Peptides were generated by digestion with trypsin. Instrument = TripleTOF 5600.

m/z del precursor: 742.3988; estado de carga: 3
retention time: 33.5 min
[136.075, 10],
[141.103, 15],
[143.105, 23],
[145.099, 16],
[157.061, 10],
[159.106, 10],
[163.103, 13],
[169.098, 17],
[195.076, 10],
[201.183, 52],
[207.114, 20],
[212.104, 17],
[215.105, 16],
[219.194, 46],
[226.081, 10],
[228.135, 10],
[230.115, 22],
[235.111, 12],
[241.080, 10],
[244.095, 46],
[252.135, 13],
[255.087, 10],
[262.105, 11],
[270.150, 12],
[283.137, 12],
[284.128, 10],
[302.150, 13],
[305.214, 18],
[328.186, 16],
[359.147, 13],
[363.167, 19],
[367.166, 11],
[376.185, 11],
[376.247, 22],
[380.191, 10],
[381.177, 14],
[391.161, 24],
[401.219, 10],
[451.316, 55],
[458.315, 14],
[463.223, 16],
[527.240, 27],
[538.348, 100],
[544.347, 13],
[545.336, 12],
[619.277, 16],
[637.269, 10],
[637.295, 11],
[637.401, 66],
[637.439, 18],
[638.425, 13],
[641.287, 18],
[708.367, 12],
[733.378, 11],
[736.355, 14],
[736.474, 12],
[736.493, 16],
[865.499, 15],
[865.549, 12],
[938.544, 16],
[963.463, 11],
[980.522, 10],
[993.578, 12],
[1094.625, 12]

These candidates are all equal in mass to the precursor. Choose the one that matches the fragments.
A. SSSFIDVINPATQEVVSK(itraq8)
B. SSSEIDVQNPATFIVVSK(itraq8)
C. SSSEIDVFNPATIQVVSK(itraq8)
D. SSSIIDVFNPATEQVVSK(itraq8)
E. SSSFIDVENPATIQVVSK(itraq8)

Pick A, SSSFIDVINPATQEVVSK(itraq8).

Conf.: 99%
Fragment assignments:
157.061 → b(2)-H2O
244.095 → b(3)-H2O
262.105 → b(3)
283.137 → internal-NPA
305.214 → cleaved tag
328.186 → internal-IDV
376.185 → internal-FID
391.161 → b(4)-H2O
451.316 → y(1)
527.240 → internal-PATQE
538.348 → y(2)
619.277 → b(6)-H2O
637.295 → b(6)
736.355 → b(7)
736.493 → y(4)
963.463 → b(9)
993.578 → y(6)
1094.625 → y(7)